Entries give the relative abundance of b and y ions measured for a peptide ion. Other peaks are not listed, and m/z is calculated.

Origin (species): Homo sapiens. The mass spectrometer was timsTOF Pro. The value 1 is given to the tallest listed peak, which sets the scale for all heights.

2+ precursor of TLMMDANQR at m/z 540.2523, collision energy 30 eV
417.220 (0.421) y3
488.258 (0.606) y4
603.284 (1.000) y5
663.284 (0.410) b6
734.325 (0.404) y6
865.365 (0.410) y7
978.450 (0.492) y8

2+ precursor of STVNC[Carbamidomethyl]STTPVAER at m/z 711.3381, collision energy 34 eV
288.155 (0.508) b3
402.198 (0.880) b4
571.320 (1.000) y5
672.367 (0.350) y6
773.415 (0.399) y7
860.447 (0.497) y8
1020.478 (0.197) y9
1134.521 (0.251) y10

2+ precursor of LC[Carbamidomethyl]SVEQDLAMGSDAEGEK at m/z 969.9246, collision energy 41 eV
274.122 (1.000) b2
333.177 (0.615) y3
361.154 (0.615) b3
460.222 (0.377) b4
589.265 (0.418) b5
648.284 (0.074) y6
717.324 (0.836) b6
792.337 (0.705) y8
832.351 (0.812) b7
923.378 (0.598) y9
945.435 (0.074) b8
994.415 (0.205) y10
1016.472 (0.590) b9
1107.499 (0.492) y11
1147.512 (0.664) b10
1222.526 (0.361) y12
1406.593 (0.590) b13
1479.627 (0.271) y14
1665.727 (0.582) y16

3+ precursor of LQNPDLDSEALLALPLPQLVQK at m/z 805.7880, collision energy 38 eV
374.240 (0.707) y3
568.273 (0.400) b5
712.435 (0.357) y6
796.384 (0.357) b7
922.572 (1.000) y8
1012.458 (0.729) b9
1083.495 (0.314) b10
1106.693 (0.264) y10
1219.777 (0.557) y11
1380.701 (0.164) b13

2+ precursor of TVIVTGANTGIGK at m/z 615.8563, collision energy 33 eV
201.123 (0.632) b2
204.134 (0.248) y2
314.207 (0.352) b3
413.276 (0.176) b4
475.287 (0.173) y5
514.324 (0.308) b5
589.330 (0.233) y6
660.367 (0.277) y7
717.389 (0.616) y8
818.437 (0.635) y9
914.494 (0.239) b10
917.505 (1.000) y10
1030.589 (0.406) y11

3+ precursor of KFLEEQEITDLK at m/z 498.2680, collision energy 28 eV
260.197 (0.308) y2
375.224 (0.487) y3
389.255 (0.762) b3
476.271 (0.962) y4
518.297 (0.400) b4
589.356 (0.324) y5
647.340 (0.411) b5
718.398 (0.811) y6
775.398 (0.514) b6
846.457 (1.000) y7
904.441 (0.303) b7
1104.542 (0.303) y9

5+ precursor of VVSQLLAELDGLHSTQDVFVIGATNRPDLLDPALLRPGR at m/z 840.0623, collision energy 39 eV
414.235 (0.454) b4
440.280 (0.711) y8^2+
527.319 (0.491) b5
554.335 (0.577) y10^2+
640.403 (0.405) b6
688.383 (0.405) b13^2+
711.440 (0.399) b7
782.500 (0.663) y7
840.483 (0.417) b8
879.552 (0.528) y8
966.542 (0.693) y18^2+
1023.084 (0.607) y19^2+
1027.034 (0.215) b19^2+
1076.568 (1.000) b20^2+
1411.270 (0.301) y26^2+
1564.852 (0.307) y29^2+

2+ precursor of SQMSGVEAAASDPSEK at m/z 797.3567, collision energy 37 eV
460.240 (1.000) y4
491.192 (0.758) b5
575.267 (0.673) y5
590.260 (0.444) b6
662.299 (0.431) y6
719.303 (0.471) b7
733.336 (0.699) y7
790.340 (0.497) b8
804.373 (0.235) y8
875.411 (0.536) y9
932.414 (0.516) b10
1004.453 (0.464) y10
1134.473 (0.203) b12
1160.543 (0.294) y12
1247.575 (0.229) y13

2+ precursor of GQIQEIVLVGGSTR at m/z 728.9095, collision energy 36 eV
299.171 (0.502) b3
420.220 (0.278) y4
427.230 (0.437) b4
477.242 (0.729) y5
556.273 (0.684) b5
576.310 (0.347) y6
669.357 (0.708) b6
689.394 (1.000) y7
768.425 (0.467) b7
788.462 (0.574) y8
881.509 (0.354) b8
901.547 (0.632) y9
980.578 (0.172) b9
1030.589 (0.412) y10
1158.648 (0.313) y11
1271.732 (0.161) y12

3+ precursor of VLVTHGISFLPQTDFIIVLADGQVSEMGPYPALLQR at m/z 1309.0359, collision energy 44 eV
303.178 (0.738) y2
416.262 (0.681) y3
529.346 (0.369) y4
697.436 (0.759) y6
860.499 (0.624) y7
884.985 (0.589) b16^2+
957.552 (0.631) y8
991.062 (0.809) b18^2+
1014.573 (0.610) y9
1067.625 (0.511) b10
1145.614 (0.447) y10
1233.176 (0.418) b23^2+
1317.186 (1.000) y24^2+
1361.688 (0.468) y12
1460.757 (0.369) y13
1484.778 (0.575) b28^2+
1655.879 (0.220) b15
1698.881 (0.560) b32^2+

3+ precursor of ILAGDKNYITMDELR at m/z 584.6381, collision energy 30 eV
382.684 (0.910) y6^2+
417.246 (0.595) y3
532.273 (0.631) y4
663.313 (0.099) y5
712.399 (0.991) b7
727.851 (0.973) y12^2+
763.369 (0.829) y13^2+
764.361 (0.721) y6
819.911 (0.234) y14^2+
875.462 (0.775) b8
877.445 (1.000) y7
1040.508 (0.496) y8
1154.551 (0.387) y9

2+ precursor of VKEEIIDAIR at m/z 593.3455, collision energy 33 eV
357.213 (0.340) b3
359.240 (0.599) y3
587.351 (0.528) y5
599.340 (0.472) b5
700.435 (0.453) y6
712.424 (0.203) b6
829.478 (0.269) y7
958.520 (1.000) y8
1086.615 (0.245) y9